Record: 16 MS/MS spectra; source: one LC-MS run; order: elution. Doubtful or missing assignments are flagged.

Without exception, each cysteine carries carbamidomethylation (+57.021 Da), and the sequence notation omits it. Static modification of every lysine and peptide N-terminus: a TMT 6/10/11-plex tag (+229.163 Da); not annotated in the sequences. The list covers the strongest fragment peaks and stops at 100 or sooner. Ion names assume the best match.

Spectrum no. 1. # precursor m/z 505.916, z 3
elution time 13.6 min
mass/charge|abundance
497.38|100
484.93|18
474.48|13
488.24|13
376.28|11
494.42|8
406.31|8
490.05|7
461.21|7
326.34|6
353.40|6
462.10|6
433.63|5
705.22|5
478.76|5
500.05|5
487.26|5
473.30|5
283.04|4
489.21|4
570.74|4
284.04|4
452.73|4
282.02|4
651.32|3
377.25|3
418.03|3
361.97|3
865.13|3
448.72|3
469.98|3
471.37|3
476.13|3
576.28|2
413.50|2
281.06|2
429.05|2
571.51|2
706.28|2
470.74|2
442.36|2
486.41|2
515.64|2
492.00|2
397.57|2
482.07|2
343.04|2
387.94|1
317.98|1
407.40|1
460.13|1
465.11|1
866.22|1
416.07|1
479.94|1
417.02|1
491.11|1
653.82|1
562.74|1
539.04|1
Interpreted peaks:
- b6-H2O++, 497.38
- y1+, 376.28
- y4++, 406.31
- b4+, 705.22
- y2-NH3+, 487.26
- b7++, 570.74
- y3+, 651.32
- y1+ M+1, 377.25
- b3+, 576.28
- b4+ M+1, 706.28
Likeliest peptide: AM[Oxidation]QECM[Oxidation]QK, high, 90%
Theoretical neutral mass: 1514.7297 Da
Neutral mass: 1514.726 Da

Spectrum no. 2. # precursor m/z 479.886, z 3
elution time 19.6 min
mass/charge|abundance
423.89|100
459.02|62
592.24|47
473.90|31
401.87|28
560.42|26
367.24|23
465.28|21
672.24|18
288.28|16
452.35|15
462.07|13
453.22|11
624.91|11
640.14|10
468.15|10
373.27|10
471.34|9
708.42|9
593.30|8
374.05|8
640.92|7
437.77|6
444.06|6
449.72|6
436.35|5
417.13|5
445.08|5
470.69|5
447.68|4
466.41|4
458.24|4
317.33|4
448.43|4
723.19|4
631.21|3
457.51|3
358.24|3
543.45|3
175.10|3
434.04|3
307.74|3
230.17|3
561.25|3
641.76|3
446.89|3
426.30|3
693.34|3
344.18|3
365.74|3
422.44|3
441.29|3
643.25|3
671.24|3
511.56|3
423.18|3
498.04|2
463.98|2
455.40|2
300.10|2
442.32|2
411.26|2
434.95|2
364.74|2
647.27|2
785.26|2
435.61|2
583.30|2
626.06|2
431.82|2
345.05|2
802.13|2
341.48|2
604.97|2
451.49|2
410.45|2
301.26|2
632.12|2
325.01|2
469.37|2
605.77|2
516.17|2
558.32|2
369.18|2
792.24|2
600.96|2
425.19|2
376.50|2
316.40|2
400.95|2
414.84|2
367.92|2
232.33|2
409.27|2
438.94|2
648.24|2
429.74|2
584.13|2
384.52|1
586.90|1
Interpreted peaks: no ion series assigned
Likeliest peptide: no reliable match
Neutral mass: 1436.636 Da

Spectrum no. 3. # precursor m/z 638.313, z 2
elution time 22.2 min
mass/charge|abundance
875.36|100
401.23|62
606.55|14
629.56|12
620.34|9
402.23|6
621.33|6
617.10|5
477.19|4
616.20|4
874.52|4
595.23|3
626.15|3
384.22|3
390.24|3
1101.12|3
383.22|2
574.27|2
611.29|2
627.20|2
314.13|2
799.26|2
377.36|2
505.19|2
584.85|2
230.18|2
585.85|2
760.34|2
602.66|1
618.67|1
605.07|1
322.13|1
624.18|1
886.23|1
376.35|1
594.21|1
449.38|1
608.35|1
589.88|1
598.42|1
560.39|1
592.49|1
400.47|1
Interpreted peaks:
- b6+, 875.36
- y3+, 401.23
- parent-H2O++, 629.56
- y3+ M+1, 402.23
- b2+, 477.19
- y3-NH3+, 384.22
- b1+, 390.24
- y3-H2O+, 383.22
- b3+, 574.27
Likeliest peptide: CSPSVDPER, moderate, 80%
Neutral mass: 1274.611 Da

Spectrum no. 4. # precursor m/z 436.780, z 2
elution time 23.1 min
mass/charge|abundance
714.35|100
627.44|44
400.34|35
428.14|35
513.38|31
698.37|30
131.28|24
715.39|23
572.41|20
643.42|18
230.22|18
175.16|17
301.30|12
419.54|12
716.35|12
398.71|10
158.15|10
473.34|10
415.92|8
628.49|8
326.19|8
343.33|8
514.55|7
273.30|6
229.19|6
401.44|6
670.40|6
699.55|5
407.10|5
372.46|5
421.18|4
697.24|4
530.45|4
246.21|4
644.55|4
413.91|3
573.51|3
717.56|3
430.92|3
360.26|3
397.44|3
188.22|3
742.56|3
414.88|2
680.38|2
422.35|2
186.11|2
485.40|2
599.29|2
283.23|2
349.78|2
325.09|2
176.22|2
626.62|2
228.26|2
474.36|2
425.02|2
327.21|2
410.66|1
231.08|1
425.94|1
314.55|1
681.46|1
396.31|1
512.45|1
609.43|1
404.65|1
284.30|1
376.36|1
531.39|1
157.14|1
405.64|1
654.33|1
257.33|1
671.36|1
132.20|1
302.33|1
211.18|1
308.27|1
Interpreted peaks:
- b5+, 627.44
- b2+, 400.34
- parent-H2O++, 428.14
- b6+, 698.37
- y1+, 175.16
- y1-NH3+, 158.15
- y5+, 473.34
- b5+ M+1, 628.49
- b1+, 343.33
- y2-NH3+, 229.19
- b2+ M+1, 401.44
- b6+ M+1, 699.55
- a2+, 372.46
- y6+, 530.45
- y2+, 246.21
- b6-H2O+, 680.38
- y5+ M+1, 474.36
- b6-H2O+ M+1, 681.46
- y6+ M+1, 531.39
Likeliest peptide: LGGLGAR, low, 40%; IGGLGAR, very low, 10%
Neutral mass: 871.545 Da

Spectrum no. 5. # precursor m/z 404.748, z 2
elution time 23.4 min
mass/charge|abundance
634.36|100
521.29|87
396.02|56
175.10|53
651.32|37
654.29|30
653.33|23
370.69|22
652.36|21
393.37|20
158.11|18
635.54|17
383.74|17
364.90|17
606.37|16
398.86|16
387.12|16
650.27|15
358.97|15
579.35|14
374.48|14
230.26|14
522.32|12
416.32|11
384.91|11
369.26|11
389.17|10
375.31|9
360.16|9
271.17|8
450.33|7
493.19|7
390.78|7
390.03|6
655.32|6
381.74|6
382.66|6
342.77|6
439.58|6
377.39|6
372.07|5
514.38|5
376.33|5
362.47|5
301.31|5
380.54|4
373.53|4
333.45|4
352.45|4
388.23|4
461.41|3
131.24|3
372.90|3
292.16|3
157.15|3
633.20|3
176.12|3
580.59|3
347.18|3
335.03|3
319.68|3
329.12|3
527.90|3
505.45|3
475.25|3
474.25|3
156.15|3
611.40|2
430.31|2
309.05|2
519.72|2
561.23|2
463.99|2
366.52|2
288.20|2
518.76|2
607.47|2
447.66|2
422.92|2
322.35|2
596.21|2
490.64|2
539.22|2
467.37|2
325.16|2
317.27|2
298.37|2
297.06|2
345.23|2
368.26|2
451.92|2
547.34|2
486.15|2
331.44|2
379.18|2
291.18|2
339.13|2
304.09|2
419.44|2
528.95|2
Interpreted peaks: no ion series assigned
Likeliest peptide: not identified
Neutral mass: 807.481 Da

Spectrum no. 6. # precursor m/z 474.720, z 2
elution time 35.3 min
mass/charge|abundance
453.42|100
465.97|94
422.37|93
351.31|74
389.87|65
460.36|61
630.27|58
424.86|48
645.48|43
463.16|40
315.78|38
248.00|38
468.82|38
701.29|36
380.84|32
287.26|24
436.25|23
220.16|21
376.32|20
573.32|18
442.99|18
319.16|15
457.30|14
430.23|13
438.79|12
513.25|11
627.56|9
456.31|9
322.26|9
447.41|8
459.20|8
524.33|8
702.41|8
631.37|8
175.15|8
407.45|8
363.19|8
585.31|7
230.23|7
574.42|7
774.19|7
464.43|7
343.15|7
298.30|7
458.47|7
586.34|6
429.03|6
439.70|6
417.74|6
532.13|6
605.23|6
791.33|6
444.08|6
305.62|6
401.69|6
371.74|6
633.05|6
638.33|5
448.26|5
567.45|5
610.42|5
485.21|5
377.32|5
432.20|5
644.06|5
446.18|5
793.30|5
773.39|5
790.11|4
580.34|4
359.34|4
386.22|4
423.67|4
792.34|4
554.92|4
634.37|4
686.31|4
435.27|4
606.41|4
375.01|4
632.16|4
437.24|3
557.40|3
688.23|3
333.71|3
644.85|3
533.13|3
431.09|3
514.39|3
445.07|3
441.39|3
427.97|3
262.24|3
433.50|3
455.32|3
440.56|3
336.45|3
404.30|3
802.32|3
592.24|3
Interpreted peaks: no ion series assigned
Likeliest peptide: unassigned
Neutral mass: 947.425 Da

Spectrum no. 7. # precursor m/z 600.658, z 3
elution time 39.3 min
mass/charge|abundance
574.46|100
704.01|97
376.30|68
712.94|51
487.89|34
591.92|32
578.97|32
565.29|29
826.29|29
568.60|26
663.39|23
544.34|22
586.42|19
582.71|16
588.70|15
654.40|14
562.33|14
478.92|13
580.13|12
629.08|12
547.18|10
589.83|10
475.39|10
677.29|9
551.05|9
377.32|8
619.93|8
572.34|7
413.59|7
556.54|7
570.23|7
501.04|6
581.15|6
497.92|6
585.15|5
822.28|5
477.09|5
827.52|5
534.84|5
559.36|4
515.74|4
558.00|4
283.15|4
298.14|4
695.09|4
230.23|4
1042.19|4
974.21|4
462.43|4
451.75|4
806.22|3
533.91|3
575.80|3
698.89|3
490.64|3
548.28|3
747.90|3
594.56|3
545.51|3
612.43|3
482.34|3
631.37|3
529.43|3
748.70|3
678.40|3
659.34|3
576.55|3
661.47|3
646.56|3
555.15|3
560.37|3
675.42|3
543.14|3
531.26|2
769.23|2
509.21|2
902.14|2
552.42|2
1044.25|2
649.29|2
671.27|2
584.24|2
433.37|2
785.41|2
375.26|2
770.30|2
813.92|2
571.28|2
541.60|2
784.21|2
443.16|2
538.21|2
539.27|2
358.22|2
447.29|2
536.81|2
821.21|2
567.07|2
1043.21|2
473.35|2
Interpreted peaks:
- b13-H2O++, 704.01
- y1+, 376.30
- b13++, 712.94
- y7++, 487.89
- b7+, 826.29
- b12++, 663.39
- b4+ or y3-H2O+, 544.34
- b12-H2O++, 654.40
- y3+, 562.33
- y7-H2O++, 478.92
- y10++, 629.08
- y2+, 475.39
- y4+, 677.29
- y1+ M+1, 377.32
- y4+ M+1, 678.40
- b3+, 473.35
Likeliest peptide: GEGAPGQPAEDSVK, high, 95%
Theoretical neutral mass: 1798.9467 Da
Neutral mass: 1798.952 Da

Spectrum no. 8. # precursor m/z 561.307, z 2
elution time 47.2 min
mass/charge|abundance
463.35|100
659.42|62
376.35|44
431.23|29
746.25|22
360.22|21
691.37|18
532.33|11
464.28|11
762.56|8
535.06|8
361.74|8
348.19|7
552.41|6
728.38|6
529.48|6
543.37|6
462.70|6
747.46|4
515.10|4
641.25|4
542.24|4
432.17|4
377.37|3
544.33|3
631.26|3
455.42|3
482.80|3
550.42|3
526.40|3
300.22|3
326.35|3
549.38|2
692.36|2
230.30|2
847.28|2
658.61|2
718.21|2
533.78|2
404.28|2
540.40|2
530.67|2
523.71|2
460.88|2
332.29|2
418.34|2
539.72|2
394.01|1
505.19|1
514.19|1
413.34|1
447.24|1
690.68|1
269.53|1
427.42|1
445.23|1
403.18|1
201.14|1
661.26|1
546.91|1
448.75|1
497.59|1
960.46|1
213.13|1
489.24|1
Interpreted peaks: no ion series assigned
Likeliest peptide: unknown
Neutral mass: 1120.599 Da

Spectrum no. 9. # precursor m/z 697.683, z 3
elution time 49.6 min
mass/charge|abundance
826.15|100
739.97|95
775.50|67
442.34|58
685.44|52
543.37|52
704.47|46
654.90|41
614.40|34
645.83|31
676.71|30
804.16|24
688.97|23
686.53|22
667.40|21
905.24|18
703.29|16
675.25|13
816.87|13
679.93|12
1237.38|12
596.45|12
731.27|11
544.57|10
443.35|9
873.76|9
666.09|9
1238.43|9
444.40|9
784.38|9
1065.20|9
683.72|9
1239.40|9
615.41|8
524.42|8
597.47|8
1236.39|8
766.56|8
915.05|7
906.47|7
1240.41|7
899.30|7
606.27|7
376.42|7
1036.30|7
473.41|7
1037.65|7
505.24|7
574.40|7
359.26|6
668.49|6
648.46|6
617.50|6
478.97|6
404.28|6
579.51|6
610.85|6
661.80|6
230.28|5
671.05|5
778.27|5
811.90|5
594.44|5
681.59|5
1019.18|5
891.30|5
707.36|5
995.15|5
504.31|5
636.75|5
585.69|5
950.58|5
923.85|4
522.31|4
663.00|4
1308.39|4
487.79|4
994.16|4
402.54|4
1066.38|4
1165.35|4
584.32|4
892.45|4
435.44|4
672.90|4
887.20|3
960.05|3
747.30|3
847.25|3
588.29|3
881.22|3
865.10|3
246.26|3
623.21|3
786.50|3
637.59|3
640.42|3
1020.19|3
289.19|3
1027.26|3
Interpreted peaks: no ion series assigned
Likeliest peptide: no confident match
Neutral mass: 2090.027 Da

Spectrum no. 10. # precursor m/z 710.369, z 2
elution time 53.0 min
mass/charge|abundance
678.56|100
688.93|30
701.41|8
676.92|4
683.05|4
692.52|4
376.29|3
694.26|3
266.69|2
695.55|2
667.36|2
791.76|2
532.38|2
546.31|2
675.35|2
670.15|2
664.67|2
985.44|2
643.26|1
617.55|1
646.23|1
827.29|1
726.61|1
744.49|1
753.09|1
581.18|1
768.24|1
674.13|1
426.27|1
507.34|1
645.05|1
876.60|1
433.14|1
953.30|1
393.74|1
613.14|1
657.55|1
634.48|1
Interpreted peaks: no ion series assigned
Likeliest peptide: none found
Neutral mass: 1418.723 Da

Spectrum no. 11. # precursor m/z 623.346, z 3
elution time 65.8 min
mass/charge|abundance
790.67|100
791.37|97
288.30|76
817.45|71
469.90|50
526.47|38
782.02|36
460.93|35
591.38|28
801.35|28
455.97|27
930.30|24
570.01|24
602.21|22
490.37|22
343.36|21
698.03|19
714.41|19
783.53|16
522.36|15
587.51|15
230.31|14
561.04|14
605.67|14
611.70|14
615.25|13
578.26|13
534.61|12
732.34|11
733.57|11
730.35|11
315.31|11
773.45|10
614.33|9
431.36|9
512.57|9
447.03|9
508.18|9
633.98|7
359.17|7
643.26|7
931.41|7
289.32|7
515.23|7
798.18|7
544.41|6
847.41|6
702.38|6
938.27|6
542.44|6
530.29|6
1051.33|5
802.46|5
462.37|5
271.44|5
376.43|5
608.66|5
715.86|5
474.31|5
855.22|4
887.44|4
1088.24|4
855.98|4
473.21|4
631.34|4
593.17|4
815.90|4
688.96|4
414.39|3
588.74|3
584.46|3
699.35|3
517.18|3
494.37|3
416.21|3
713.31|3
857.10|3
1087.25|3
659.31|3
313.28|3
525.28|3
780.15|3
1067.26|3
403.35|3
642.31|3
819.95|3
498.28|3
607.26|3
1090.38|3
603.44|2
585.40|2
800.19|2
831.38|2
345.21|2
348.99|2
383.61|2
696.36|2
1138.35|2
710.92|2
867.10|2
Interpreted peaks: no ion series assigned
Likeliest peptide: unknown
Neutral mass: 1867.016 Da

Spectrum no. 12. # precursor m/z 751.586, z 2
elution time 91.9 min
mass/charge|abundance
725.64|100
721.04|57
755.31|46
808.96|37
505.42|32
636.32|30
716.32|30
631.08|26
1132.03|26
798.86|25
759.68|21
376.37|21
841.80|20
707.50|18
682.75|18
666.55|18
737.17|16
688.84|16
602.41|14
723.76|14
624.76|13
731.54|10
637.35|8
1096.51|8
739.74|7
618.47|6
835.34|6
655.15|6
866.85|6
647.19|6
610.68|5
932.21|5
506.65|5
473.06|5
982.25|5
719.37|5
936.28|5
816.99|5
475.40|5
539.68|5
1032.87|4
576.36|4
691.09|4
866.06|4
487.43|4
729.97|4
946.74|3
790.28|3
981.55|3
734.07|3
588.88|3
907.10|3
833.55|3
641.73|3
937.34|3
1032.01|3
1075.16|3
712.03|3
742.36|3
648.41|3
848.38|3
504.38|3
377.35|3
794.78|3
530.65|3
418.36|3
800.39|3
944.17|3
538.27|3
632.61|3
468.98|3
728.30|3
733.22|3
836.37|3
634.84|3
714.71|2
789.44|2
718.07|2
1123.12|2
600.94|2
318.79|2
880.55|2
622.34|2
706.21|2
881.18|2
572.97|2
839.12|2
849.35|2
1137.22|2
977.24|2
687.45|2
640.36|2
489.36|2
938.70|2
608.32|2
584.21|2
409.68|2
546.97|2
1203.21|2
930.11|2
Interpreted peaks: no ion series assigned
Likeliest peptide: none found
Neutral mass: 1501.157 Da

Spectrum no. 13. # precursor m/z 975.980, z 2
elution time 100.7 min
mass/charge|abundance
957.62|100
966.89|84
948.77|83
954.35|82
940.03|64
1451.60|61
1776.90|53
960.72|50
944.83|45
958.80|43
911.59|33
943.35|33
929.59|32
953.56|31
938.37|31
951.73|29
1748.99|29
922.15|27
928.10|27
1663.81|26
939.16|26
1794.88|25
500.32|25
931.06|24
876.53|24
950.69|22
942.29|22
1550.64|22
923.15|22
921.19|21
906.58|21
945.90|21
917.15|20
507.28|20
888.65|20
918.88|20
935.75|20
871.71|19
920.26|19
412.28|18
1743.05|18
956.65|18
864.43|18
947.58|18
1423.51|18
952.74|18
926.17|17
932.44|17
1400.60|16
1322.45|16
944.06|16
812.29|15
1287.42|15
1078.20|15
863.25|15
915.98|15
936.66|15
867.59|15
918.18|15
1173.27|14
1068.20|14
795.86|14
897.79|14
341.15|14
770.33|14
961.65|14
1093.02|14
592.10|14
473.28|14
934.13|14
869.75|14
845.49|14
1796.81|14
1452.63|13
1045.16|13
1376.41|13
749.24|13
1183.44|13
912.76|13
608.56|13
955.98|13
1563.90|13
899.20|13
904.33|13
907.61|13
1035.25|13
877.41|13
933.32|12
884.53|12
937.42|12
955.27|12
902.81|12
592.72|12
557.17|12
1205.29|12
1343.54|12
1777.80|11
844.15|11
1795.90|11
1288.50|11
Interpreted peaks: no ion series assigned
Likeliest peptide: no confident match
Neutral mass: 1949.945 Da

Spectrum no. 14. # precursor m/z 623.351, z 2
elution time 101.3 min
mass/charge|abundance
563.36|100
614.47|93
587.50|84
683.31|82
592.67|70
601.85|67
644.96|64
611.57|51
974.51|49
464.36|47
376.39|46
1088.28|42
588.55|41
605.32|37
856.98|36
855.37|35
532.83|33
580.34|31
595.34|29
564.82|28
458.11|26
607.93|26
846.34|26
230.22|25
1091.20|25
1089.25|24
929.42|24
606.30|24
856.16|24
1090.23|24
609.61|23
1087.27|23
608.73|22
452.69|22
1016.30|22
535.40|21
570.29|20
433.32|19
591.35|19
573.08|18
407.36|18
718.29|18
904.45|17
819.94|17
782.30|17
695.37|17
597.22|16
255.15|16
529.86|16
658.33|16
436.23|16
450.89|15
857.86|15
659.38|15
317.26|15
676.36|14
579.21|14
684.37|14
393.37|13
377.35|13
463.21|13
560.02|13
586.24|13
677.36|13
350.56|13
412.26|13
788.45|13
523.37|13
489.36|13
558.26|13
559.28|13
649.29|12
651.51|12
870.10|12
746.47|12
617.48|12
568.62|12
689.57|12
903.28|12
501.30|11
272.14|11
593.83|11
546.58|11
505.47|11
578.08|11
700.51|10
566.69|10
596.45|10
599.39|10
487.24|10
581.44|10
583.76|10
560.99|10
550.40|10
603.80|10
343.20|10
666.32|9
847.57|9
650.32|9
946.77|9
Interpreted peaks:
- b3+, 563.36
- parent-H2O++, 614.47
- y5+, 683.31
- b6+, 974.51
- b2+, 464.36
- y7+, 929.42
- a3+, 535.40
- y2-NH3+, 255.15
- a2+, 436.23
- b1+, 317.26
- y5+ M+1, 684.37
- y4+, 586.24
- y2+, 272.14
- y5-NH3+, 666.32
Likeliest peptide: SFVPWQPR, moderate, 80%
Neutral mass: 1244.687 Da

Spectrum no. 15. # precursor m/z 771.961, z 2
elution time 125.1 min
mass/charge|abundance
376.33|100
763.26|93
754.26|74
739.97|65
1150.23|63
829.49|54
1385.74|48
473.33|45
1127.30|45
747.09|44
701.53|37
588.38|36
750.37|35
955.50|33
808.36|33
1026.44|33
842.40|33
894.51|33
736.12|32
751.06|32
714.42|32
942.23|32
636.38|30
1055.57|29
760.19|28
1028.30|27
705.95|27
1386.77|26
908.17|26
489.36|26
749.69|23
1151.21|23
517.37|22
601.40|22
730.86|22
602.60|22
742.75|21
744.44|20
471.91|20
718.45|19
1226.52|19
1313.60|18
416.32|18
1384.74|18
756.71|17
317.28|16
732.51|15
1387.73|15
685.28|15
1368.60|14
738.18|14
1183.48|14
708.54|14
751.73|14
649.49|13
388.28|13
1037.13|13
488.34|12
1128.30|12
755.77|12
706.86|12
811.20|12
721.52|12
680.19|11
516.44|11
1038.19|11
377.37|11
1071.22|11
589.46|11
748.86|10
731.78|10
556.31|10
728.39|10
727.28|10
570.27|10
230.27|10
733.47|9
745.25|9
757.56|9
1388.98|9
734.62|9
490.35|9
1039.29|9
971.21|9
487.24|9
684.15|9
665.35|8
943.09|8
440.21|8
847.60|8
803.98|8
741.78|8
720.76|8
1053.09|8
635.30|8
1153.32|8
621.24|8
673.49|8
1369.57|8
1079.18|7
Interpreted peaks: no ion series assigned
Likeliest peptide: unidentified
Neutral mass: 1541.907 Da

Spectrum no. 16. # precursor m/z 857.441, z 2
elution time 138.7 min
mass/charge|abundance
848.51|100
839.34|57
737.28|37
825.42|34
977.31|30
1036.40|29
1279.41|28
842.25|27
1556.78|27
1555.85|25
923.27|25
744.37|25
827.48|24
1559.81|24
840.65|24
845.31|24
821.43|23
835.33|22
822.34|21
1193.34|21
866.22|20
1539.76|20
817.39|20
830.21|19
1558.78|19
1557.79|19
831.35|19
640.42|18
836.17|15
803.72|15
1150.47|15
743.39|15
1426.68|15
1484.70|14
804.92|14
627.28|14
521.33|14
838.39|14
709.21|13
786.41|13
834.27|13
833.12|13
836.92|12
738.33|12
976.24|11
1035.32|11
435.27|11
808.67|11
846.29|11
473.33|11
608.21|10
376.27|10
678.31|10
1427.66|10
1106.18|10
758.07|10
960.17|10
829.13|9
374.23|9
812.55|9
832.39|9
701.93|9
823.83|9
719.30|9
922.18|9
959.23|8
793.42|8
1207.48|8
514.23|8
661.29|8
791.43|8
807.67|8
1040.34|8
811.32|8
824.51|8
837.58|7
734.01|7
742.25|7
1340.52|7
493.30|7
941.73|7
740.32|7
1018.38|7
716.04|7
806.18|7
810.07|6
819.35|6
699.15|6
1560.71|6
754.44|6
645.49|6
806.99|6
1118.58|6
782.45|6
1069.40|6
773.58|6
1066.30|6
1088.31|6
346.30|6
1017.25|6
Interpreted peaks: no ion series assigned
Likeliest peptide: unassigned
Neutral mass: 1712.867 Da

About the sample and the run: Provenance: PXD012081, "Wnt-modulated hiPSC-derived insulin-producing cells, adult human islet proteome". Species sampled: Homo sapiens. Conditions of this sample: run type: fraction series; material: hiPSC-derived pancreatic endocrine cells and adult pancreatic islets (mixed in TMT pool); extract: basic pH reversed-phase peptide fraction. Digestion protease: trypsin. For these measurements the instrument was Orbitrap Fusion and fragmentation was done by CID. Low-resolution MS/MS; allow 0.5 m/z on fragment masses.